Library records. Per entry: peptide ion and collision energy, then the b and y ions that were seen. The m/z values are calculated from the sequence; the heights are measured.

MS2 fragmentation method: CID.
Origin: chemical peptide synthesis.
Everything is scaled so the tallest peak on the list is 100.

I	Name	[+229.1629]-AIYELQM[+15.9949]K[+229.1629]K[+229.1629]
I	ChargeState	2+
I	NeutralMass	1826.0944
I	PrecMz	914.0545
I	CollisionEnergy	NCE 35
ProductMz    rel_int %    Ion
--------------------------------------
301.207      33           b1
376.276      31           y1
414.291      47           b2
504.817      2            y4^2
561.359      8            y5^2
577.355      36           b3
625.881      5            y6^2
706.397      100          b4
707.412      34           y7^2
726.420      20           b8^2
733.534      39           y2
763.954      28           y8^2
819.481      64           b5
880.569      35           y3
947.540      52           b6
1008.628     26           y4
1094.575     10           b7
1121.712     35           y5
1250.754     18           y6
1413.818     30           y7
1451.833     14           b8
1526.902     12           y8

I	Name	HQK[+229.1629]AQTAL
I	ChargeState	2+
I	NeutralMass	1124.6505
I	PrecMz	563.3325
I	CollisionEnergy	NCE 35
ProductMz    rel_int %    Ion
--------------------------------------
266.125      9            b2
304.187      3            y3
347.714      4            b4^2
411.743      54           b5^2
432.245      3            y4
462.267      50           b6^2
494.803      16           y7^2
497.785      100          b7^2
503.282      5            y5
623.383      6            b3
694.420      7            b4
822.478      2            b5
860.540      36           y6
988.599      10           y7

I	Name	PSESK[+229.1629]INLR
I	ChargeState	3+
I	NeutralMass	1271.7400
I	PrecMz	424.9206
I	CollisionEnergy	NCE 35
ProductMz    rel_int %    Ion
--------------------------------------
175.119      7            y1
185.092      4            b2
201.627      2            y3^2
288.203      3            y2
314.135      3            b3
379.716      14           b5^2
401.167      11           b4
402.246      14           y3
436.258      2            b6^2
436.798      7            y5^2
480.314      22           y6^2
493.279      3            b7^2
515.330      12           y4
544.835      36           y7^2
549.821      5            b8^2
588.351      100          y8^2

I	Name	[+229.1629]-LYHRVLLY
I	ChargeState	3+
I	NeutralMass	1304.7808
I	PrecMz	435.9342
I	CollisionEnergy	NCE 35
ProductMz    rel_int %    Ion
--------------------------------------
182.081      12           y1
295.165      4            y2
322.192      1            b3^2
400.742      5            y6^2
449.777      3            b5^2
506.318      21           b2
507.318      16           y4
562.861      100          b7^2
663.419      1            y5